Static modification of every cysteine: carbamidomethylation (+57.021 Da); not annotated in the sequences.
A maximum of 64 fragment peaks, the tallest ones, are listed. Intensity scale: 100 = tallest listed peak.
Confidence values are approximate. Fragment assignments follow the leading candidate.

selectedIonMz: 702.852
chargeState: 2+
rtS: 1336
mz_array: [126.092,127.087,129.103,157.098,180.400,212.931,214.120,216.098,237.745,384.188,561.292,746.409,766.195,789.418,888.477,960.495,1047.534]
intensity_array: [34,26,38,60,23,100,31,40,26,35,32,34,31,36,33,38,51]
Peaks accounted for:
y4 561.292
y6 +EV 789.418
y7 +V 888.477
b2 +VG 157.098
b3 +G 214.120
b5-H2O 384.188
a2 129.103
int. GGT 216.098
What it could be:
* VGGTSDVEVNEK[+43.0058]K: very low, 35%
* anything else: medium, 65%
Precursor neutral mass: 1403.689 Da

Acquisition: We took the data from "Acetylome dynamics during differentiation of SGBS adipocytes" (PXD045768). The analysed material came from Homo sapiens. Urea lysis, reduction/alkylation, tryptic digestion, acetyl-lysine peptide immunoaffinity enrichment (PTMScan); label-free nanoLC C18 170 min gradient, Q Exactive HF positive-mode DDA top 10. Sample conditions: strain: SGBS; material: differentiating adipocytes (cells); treatment: adipogenic differentiation; extract: acetyl-lysine immunoaffinity enriched peptides. Digestion enzyme: trypsin. MS instrument: Q Exactive HF.